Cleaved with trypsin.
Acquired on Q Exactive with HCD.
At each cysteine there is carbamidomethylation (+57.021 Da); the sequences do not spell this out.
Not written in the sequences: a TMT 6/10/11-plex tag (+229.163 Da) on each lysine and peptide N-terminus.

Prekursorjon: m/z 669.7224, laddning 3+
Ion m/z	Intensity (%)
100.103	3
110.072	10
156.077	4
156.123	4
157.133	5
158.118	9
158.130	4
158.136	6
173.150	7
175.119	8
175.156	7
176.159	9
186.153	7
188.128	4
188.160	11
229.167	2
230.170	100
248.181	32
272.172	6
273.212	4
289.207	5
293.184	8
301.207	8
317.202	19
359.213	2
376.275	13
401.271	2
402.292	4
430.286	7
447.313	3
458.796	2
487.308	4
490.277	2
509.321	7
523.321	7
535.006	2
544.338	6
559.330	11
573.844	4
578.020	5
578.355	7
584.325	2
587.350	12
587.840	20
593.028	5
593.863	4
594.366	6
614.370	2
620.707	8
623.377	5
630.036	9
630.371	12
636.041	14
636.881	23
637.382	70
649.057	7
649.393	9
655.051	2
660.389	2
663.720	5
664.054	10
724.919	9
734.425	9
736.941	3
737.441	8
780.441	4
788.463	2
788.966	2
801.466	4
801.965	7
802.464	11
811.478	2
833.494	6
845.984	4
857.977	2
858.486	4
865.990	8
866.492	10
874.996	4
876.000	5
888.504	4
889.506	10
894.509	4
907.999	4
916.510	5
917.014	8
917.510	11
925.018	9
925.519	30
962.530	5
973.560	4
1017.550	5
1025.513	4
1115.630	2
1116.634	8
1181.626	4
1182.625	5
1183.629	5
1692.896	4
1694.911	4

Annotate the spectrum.
734.425 y4
833.494 y5
962.530 y6
724.919 y8++
845.984 y10++
317.202 b1
430.286 b2
559.330 b3
458.796 b4++
523.321 b5++
587.840 b6++
780.441 y9-H2O++
289.207 a1
402.292 a2
663.720 precursor-H2O+++
664.054 precursor-NH3+++
230.170 tag ion

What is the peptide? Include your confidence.
* SIEKEEVKEQT (98%)

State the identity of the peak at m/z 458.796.
m/z 458.796 represents b4++, namely the first 4 residues (SIEK), charge 2+.

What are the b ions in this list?
b1, b2, b3, b4, b5 and b6.

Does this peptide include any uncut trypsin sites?
Missed after K4 and K8; count 2.

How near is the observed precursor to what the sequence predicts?
We calculate m/z 669.7241, so the error is -2.5 ppm.